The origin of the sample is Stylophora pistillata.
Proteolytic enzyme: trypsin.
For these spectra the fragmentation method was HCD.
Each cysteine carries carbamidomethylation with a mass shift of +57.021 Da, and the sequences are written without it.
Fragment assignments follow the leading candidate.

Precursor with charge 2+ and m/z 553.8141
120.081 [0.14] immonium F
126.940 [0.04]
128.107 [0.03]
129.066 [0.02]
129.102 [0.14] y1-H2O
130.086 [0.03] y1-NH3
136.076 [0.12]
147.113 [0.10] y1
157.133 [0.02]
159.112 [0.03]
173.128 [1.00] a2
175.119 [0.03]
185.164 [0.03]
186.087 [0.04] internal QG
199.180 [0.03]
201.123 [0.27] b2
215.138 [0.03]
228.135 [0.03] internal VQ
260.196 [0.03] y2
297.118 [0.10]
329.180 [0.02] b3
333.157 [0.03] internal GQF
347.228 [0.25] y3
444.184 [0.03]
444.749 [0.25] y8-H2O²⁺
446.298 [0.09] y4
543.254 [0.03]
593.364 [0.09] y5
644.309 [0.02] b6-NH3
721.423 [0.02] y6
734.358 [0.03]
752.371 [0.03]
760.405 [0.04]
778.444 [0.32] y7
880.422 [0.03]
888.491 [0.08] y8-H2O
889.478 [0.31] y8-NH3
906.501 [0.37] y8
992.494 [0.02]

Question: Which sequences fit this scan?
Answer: TVQGQFVSLK [very strong, 99%]

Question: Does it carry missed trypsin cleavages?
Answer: Zero missed sites.

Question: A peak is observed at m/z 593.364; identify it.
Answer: mz=593.364; ion=y5; description=the last 5 residues (FVSLK), charge 1+

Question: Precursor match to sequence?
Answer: The error is +0.4 ppm, given a calculated m/z of 553.8139.

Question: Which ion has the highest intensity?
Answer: m/z 173.128 is a2: the first 2 residues (TV), charge 1+, minus CO.